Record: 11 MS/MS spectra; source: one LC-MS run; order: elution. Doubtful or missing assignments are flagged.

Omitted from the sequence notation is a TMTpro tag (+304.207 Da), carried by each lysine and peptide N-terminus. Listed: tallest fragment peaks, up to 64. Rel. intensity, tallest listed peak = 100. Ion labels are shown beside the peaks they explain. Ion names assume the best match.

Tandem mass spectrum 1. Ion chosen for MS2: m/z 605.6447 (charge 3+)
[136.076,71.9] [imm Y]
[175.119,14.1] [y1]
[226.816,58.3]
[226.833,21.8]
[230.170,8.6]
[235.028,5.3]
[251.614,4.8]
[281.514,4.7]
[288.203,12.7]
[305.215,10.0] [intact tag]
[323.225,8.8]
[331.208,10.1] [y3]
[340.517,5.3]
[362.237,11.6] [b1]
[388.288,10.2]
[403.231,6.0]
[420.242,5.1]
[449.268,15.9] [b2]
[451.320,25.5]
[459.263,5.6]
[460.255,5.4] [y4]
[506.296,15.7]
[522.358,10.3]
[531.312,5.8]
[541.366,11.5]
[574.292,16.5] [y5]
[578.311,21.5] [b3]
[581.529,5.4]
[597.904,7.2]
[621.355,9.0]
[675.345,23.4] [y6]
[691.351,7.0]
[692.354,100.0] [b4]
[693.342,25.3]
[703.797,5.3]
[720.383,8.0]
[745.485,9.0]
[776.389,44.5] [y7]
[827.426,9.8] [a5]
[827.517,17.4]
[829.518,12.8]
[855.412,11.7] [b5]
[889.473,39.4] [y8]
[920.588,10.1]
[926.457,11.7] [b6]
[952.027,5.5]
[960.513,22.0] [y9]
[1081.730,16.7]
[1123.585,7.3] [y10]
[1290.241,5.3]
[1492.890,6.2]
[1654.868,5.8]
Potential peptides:
1) GSENYALTTNQ(deam)GVR	toss-up
2) GSENYALTTN(deam)QGVR	toss-up
These differ only in where the modification sits.
Measured neutral mass: 1813.912 Da

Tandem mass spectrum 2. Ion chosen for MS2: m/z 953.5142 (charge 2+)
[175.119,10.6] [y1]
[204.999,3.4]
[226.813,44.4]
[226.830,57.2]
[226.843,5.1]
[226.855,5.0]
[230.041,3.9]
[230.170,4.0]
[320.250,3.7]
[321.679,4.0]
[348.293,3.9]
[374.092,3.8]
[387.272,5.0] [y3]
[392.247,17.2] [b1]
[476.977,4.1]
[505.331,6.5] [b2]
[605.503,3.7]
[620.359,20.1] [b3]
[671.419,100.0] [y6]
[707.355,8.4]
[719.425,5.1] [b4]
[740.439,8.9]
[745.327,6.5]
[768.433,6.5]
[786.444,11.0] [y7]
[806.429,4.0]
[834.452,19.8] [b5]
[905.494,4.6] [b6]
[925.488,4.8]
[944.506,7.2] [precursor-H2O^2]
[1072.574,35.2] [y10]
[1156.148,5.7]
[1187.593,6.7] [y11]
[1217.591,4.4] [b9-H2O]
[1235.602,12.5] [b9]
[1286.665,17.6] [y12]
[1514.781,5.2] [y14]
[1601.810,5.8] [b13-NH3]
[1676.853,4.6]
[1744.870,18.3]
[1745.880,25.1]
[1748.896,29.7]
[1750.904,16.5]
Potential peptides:
1) SLDVDANTN(deam)GQVVIR	near certain
Chemical formula: C74[13C]7H137N21[15N]2O29
Mass error: +0.5 ppm
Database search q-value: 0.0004
Measured neutral mass: 1905.014 Da

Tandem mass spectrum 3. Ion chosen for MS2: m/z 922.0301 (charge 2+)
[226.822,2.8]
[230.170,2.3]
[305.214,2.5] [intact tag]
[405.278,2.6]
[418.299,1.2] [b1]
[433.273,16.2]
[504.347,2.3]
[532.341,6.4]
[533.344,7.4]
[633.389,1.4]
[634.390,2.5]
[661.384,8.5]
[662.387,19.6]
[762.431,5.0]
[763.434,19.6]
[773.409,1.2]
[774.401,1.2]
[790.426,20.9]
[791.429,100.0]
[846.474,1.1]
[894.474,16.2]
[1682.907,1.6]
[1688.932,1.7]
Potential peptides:
1) LQGIAQQ(deam)NSFK	long shot
2) LQGIAQ(deam)QNSFK	long shot
3) LQGIAQQN(deam)SFK	long shot
4) LQ(deam)GIAQQNSFK	long shot
These differ only in where the modification sits.
Measured neutral mass: 1842.046 Da

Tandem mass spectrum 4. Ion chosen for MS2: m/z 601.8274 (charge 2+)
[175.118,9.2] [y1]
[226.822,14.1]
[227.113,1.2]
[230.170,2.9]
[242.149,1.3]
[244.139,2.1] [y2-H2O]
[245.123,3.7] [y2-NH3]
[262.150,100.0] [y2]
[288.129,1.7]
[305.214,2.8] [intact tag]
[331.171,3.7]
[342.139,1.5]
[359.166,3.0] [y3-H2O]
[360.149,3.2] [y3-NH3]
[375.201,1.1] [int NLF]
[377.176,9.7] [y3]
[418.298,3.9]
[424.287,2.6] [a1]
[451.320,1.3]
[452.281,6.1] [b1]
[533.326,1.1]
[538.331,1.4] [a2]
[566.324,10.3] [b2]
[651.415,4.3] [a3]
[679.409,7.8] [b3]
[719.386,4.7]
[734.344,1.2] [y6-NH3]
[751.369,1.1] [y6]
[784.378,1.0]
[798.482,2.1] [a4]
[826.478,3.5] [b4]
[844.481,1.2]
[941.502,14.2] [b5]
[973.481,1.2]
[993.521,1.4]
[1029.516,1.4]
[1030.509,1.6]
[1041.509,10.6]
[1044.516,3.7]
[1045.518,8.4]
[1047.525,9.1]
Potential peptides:
1) FNLFN(deam)SR	near certain
Chemical formula: C49[13C]7H84N12[15N]2O15
Mass error: -1.1 ppm
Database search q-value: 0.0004
Measured neutral mass: 1201.640 Da

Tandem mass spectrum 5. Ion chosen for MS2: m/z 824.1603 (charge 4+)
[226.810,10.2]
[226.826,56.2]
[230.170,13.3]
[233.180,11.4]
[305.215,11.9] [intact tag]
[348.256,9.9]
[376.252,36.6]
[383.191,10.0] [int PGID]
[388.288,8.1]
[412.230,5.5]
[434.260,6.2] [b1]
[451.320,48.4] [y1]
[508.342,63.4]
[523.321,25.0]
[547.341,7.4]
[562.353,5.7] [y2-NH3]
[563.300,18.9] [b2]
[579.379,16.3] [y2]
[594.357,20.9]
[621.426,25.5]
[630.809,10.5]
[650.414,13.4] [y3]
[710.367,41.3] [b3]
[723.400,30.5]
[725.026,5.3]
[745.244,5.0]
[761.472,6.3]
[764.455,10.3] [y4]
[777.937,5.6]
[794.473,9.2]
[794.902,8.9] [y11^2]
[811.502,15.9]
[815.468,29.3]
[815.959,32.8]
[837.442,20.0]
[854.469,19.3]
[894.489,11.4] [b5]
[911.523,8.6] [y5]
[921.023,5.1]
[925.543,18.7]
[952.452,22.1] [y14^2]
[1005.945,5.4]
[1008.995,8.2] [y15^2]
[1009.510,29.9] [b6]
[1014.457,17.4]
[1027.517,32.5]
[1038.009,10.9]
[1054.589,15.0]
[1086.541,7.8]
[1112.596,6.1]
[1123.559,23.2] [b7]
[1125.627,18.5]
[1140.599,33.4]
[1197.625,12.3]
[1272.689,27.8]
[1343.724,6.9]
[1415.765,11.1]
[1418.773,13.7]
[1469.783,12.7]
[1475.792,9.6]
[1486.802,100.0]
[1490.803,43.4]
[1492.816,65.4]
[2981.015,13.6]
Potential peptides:
1) EEFLADNPGIDAEDANVQQFNAQK with a sodium ion in place of a proton (+21.982 Da); the site is not settled	very likely
Measured neutral mass: 3292.612 Da

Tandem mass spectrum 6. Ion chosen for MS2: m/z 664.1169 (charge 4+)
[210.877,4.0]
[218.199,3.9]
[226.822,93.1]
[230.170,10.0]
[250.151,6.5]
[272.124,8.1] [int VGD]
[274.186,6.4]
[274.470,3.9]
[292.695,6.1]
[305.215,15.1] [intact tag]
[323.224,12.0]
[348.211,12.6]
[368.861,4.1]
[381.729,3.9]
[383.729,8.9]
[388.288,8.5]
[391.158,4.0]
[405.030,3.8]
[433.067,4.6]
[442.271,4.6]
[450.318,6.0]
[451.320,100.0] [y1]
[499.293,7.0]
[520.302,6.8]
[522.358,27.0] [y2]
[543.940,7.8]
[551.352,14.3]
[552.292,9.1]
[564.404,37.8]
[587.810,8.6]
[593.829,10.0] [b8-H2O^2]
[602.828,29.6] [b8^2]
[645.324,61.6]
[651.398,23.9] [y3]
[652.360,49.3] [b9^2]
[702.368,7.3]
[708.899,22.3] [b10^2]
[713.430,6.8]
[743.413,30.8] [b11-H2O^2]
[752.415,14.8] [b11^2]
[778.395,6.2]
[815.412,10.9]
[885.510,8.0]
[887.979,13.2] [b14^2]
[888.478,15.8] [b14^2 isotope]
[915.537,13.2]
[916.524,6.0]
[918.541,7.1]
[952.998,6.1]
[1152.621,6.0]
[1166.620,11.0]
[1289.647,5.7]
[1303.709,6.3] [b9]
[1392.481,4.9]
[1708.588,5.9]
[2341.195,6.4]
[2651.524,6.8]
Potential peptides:
1) DRVEDATLVLSVGDEVEAK	likely
Measured neutral mass: 2652.438 Da

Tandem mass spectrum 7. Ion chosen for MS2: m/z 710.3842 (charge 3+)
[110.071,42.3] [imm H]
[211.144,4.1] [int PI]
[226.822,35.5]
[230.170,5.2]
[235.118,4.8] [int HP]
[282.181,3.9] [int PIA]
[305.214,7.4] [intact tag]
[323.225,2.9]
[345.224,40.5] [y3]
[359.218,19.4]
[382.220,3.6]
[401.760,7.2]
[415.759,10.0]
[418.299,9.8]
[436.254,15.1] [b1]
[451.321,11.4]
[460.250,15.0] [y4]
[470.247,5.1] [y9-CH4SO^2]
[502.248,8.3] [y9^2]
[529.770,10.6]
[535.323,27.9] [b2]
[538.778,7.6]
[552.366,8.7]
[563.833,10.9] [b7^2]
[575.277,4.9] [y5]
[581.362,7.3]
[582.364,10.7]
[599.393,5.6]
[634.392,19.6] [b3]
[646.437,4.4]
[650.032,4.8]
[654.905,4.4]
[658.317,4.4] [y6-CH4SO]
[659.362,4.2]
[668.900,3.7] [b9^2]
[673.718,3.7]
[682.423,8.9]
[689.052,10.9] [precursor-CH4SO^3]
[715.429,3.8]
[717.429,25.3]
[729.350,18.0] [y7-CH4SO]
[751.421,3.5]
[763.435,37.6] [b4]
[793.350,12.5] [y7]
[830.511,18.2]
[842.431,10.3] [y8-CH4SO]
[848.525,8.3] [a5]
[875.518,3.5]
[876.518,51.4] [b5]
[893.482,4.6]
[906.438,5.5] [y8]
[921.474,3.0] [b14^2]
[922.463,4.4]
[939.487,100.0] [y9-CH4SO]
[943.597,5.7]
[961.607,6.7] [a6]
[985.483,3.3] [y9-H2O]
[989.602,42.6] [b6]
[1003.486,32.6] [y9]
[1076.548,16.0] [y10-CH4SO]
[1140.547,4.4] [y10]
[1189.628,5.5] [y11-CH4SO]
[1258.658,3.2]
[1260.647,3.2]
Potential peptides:
1) MVVT(fo)LIHPIAM(ox)DDGLR	very likely
Chemical formula: C87[13C]7H158N22[15N]2O27S2
Mass error: -1.8 ppm
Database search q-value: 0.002
Measured neutral mass: 2128.131 Da

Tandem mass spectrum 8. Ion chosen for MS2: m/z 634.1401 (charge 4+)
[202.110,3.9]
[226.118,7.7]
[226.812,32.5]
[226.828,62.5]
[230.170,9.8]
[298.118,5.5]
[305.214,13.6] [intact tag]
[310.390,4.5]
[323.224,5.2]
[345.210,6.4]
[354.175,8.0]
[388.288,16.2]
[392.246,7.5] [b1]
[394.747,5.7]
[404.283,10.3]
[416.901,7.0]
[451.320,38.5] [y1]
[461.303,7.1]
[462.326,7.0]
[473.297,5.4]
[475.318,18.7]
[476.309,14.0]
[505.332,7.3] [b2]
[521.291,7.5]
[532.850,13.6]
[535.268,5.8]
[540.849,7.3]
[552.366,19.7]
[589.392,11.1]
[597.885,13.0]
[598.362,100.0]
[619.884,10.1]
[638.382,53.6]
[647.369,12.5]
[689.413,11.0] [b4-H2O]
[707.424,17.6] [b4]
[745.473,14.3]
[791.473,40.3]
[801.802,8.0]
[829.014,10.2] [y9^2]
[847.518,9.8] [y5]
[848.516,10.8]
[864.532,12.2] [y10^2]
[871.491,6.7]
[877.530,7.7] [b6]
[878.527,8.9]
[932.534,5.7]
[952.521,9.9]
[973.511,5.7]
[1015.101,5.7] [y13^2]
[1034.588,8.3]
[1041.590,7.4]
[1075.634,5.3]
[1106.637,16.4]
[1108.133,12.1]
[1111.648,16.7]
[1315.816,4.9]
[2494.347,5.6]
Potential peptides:
1) SLTTVALLEKPDALK, carrying a sodium ion in place of a proton (+21.982 Da) at an undetermined site	very likely
Protein match: Hypoxanthine phosphoribosyltransferase (hpt, Q6MIE2)
Residues: 123-137
Species: Bdellovibrio bacteriovorus
Measured neutral mass: 2532.531 Da

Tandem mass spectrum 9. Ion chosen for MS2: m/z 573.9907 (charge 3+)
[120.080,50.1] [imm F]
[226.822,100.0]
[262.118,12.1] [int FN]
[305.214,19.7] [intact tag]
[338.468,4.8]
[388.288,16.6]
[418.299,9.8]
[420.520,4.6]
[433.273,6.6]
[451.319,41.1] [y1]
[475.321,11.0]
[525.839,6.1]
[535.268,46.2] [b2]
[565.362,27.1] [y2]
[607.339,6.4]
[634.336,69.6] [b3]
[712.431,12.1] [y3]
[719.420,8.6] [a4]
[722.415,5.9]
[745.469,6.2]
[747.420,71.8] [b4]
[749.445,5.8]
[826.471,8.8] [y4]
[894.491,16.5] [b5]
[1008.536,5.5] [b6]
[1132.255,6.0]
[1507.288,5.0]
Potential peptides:
1) S(fo)DVLFNFNK	very likely
Chemical formula: C67[13C]14H124N14[15N]4O22
Mass error: +0.8 ppm
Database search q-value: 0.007
Measured neutral mass: 1718.950 Da

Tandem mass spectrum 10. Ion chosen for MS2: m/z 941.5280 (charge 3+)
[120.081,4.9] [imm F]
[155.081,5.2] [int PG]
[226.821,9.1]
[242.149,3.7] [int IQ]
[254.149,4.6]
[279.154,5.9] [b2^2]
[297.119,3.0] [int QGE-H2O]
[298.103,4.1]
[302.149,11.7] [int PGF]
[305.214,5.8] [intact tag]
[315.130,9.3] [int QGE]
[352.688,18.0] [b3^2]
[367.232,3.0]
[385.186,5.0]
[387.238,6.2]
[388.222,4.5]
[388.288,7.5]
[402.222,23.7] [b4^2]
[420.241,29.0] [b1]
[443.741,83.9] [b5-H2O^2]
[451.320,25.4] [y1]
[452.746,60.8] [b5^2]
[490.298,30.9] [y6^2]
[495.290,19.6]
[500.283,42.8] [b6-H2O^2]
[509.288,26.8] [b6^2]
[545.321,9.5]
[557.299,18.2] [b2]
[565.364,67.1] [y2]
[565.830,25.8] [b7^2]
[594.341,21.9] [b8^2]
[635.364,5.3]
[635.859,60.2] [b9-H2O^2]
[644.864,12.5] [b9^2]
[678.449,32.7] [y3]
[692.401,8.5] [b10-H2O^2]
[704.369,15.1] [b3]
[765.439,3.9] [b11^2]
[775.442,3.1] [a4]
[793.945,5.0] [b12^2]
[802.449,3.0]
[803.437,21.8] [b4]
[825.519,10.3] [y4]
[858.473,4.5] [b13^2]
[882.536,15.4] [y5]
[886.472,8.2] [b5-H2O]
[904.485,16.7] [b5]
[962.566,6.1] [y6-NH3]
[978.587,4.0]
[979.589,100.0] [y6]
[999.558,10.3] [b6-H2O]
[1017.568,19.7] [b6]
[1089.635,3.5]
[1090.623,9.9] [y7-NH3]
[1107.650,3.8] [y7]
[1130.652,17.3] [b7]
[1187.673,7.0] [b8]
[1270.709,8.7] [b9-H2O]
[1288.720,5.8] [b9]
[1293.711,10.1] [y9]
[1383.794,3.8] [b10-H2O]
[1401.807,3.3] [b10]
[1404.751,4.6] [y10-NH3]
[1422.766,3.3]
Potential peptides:
1) N(deam)HFVTILGTIQGEQPGFINK	near certain
Chemical formula: C117[13C]14H206N28[15N]4O36
Mass error: -0.1 ppm
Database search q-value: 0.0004
Measured neutral mass: 2821.562 Da

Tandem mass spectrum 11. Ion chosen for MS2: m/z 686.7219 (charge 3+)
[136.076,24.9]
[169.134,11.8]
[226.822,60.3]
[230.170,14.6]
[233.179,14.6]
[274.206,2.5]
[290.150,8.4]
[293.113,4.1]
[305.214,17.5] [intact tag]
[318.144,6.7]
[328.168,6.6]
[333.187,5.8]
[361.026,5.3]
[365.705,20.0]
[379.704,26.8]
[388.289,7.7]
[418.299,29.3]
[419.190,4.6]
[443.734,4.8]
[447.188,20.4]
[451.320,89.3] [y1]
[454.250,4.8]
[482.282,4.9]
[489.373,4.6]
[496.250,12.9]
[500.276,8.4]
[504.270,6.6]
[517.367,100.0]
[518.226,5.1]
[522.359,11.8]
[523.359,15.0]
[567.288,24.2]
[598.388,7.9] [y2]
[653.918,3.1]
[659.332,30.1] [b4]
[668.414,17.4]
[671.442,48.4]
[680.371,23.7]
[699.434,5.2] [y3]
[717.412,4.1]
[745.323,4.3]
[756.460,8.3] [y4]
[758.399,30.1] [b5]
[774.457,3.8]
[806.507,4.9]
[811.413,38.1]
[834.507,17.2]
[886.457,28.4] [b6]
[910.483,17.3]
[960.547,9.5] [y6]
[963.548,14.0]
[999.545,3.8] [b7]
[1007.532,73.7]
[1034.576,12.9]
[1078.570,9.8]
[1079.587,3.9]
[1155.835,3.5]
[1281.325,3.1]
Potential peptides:
1) EGD(-h2o)AVQLVGFGTFK	toss-up
2) E(-h2o)GDAVQLVGFGTFK	long shot
These differ only in where the modification sits.
Measured neutral mass: 2057.144 Da

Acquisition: Proteins were subjected to digestion with trypsin. Instrument for these spectra: Orbitrap Fusion Lumos.